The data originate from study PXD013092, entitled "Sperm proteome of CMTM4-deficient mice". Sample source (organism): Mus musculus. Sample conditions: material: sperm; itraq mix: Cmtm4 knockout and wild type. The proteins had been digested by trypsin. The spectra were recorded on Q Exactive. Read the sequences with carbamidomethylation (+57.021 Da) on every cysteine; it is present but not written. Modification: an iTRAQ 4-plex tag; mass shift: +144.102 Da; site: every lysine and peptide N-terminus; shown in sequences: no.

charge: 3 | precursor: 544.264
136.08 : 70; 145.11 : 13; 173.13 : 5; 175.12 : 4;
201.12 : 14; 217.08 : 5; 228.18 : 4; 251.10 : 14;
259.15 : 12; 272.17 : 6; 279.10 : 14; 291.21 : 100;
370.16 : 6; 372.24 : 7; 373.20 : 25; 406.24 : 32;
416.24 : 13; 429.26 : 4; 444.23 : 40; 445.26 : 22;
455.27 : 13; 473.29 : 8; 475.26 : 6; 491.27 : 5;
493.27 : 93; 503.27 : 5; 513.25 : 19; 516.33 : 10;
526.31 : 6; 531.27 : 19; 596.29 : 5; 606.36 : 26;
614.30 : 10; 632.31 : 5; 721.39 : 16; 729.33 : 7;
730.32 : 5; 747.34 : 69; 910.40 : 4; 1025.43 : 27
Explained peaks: y(1) (291.21), y(2) (406.24), y(3) (493.27), y(4) (606.36), y(5) (721.39), b(1) (259.15), b(2) (373.20), b(3) (444.23), b(4) (531.27), b(5) (632.31), b(6) (747.34), b(7) (910.40), b(8) (1025.43), y(3)-H2O (475.26), b(4)-H2O (513.25), b(5)-H2O (614.30), b(6)-H2O (729.33), b(6)-NH3 (730.32), a(3) (416.24), a(4) (503.27), int. LS-CO (173.13), int. LS (201.12), int. TD (217.08), int. DY-CO (251.10), int. DY (279.10), imm Y (136.08), cleaved tag (145.11)
Candidates, best first:
* NNASTDYDLSDK (firm, 99%)
PTMs: only the fixed ones | Formula: C62[13C]6H107N17[15N]2O27 | Intensity explained: 87% | Backbone bonds with an ion: 11 of 11 | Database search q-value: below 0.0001 | Measured neutral mass: 1629.770 Da